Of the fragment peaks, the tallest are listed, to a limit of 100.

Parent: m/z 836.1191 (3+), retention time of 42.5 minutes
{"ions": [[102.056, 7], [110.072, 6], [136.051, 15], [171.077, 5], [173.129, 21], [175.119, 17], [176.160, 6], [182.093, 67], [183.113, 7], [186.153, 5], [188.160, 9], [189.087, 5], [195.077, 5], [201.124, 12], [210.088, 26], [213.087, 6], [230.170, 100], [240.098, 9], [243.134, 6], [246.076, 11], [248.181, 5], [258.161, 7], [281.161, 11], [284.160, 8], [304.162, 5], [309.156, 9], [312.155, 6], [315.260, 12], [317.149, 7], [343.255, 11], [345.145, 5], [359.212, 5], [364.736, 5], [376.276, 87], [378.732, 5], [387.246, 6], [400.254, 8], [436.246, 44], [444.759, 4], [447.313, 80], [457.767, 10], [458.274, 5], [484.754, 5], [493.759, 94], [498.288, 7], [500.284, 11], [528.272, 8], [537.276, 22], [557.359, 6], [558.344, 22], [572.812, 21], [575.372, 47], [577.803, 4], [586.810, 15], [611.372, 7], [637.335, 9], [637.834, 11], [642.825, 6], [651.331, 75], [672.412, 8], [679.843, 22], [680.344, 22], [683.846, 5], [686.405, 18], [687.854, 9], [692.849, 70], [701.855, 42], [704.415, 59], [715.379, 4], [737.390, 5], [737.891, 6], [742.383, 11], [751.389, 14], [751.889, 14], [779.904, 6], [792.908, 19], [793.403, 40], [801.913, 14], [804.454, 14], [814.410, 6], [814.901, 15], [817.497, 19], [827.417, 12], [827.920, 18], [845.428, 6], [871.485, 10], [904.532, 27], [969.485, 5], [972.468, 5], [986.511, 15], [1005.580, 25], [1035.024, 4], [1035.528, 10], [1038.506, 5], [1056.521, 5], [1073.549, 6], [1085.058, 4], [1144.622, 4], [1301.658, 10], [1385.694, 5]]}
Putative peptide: [TMT6plex]-ERLQDDSVETVTSIEQAK[TMT6plex]
Chance of being right: 99%
Modified residues: a TMT 6/10/11-plex tag on the N-terminus and a TMT 6/10/11-plex tag on K18; Cleavages seen: 16 of 17; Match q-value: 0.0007; Source protein: Protein farnesyltransferase subunit beta (Fntb, Q8K2I1); Taxon: Mus musculus; Measured neutral mass: 2505.335 Da; Order not shown by the fragments: L3-Q4
Fragment assignments:
376.276,y1 +K[TMT6plex]
447.313,y2 +A
575.372,y3 +Q
704.415,y4 +E
817.497,y5 +I
904.532,y6 +S
1005.580,y7 +T
359.212,b1 +[TMT6plex]-E
258.161,b2(2+) +R
378.732,b4(2+) +LQ
871.485,b5 +D
436.246,b5(2+)
986.511,b6 +D
493.759,b6(2+)
1073.549,b7 +S
537.276,b7(2+)
586.810,b8(2+) +V
1301.658,b9 +E
651.331,b9(2+)
701.855,b10(2+) +T
751.389,b11(2+) +V
801.913,b12(2+) +T
845.428,b13(2+) +S
557.359,y3-H2O
558.344,y3-NH3
686.405,y4-H2O
498.288,b2-NH3
611.372,b3-NH3
969.485,b6-NH3
484.754,b6-H2O(2+)
1056.521,b7-NH3
528.272,b7-H2O(2+)
577.803,b8-H2O(2+)
692.849,b10-H2O(2+)
742.383,b11-H2O(2+)
792.908,b12-H2O(2+)
793.403,b12-NH3(2+)
171.077,internal TS-H2O
173.129,internal TV-CO
183.113,internal TV-H2O
189.087,internal TS
201.124,internal TV
243.134,internal IE
102.056,immonium E
230.170,intact tag
751.889,b11(2+) M+1

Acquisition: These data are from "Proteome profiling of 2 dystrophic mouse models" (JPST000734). Organism of origin: Mus musculus. Sample details: strain: C57BL/6 background; material: tibialis anterior muscle; health: mixed: healthy and Duchenne muscular dystrophy models; multiplexed genotypes: wild type, mdx, mdx52 (3 mice each); fraction: IEF fraction 25. Proteolysis was carried out with trypsin. For these measurements the instrument was Q Exactive and fragmentation was done by HCD.